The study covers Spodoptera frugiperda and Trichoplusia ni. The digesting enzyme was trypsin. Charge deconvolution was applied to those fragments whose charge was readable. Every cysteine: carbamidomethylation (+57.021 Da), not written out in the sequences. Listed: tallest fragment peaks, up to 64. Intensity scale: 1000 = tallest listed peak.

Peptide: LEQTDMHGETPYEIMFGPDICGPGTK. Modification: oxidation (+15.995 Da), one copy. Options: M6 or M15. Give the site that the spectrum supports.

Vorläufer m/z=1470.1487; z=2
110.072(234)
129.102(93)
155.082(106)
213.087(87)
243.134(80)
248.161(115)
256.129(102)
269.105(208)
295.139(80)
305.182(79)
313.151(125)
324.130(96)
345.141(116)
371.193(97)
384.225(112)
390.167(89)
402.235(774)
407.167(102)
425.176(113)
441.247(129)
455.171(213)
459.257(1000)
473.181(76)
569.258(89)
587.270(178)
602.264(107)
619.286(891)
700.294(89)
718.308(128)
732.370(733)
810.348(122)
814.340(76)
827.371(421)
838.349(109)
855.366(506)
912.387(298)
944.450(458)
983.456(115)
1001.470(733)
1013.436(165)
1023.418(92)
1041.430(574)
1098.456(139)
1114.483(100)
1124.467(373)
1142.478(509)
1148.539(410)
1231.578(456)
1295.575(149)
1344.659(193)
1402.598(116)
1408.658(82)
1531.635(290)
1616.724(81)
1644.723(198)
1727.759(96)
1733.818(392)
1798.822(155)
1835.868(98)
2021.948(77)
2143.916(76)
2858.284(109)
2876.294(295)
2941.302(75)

M15 accounts for b7 at 855.366, b9 at 1041.430 and b10 at 1142.478, which M6 cannot do. M15 is the modified position, so the peptide reads LEQTDMHGETPYEIM[Oxidation]FGPDICGPGTK.

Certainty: 99%
Labelled peaks: 110.072 is Imm-H, 129.102 is y1-H2O, 155.082 is internal-GP, 213.087 is internal-PD, 243.134 is b2, 248.161 is y2, 256.129 is internal-PGT, 269.105 is internal-MH, 305.182 is y3, 313.151 is internal-GPGT, 324.130 is internal-HGE, 345.141 is internal-QTD, 371.193 is b3, 384.225 is y4-H2O, 390.167 is internal-PYE, 402.235 is y4, 425.176 is internal-HGET, 441.247 is y5-H2O, 455.171 is internal-MHGE, 459.257 is y5, 569.258 is b5-H2O, 587.270 is b5, 602.264 is y6-NH3, 619.286 is y6, 700.294 is b6-H2O, 718.308 is b6, 732.370 is y7, 827.371 is a7, 855.366 is b7, 912.387 is b8, 944.450 is y9, 983.456 is y10-H2O, 1001.470 is y10, 1013.436 is a9, 1023.418 is b9-H2O, 1041.430 is b9, 1114.483 is a10, 1124.467 is b10-H2O, 1142.478 is b10, 1148.539 is y11, 1231.578 is y12-CH4SO, 1295.575 is y12, 1344.659 is y13-CH4SO, 1402.598 is b12, 1408.658 is y13, 1531.635 is b13, 1616.724 is a14, 1644.723 is b14, 1727.759 is b15-CH4SO, 1733.818 is y16-CH4SO, 2143.916 is b19-CH4SO